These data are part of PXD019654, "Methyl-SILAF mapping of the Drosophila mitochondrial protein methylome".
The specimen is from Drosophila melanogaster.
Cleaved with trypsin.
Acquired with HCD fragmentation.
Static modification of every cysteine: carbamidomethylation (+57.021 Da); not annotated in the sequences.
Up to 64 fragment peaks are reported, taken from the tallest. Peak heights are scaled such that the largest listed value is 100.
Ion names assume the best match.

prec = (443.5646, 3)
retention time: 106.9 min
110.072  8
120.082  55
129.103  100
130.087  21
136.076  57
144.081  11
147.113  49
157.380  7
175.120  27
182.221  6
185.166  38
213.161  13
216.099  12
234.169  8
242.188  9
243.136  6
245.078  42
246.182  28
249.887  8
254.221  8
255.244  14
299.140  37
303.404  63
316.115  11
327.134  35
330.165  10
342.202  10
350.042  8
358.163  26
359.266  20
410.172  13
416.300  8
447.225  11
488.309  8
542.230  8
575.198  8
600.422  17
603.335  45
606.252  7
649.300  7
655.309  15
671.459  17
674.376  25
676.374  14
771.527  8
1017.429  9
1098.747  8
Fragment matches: 129.103 [y(1)-H2O] | 136.076 [immonium Y] | 147.113 [y(1)] | 603.335 [y(5)] | 299.140 [a(2)] | 327.134 [b(2)] | 246.182 [y(2)] | 358.163 [internal DEL] | 674.376 [y(6)] | 130.087 [y(1)-NH3] | 359.266 [y(3)] | 655.309 [b(5)] | 410.172 [b(3)-H2O] | 316.115 [internal ADE] | 342.202 [internal ELV] | 488.309 [y(4)] | 542.230 [b(4)]
Putative IDs:
1) YYTNLADELVK | confident
Mods: none | Elemental formula: C61H93N13O20 | Calculated monoisotopic mass: 1327.6660 Da | Explained intensity: 52% | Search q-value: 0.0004 | Order taken from the database: T3-N4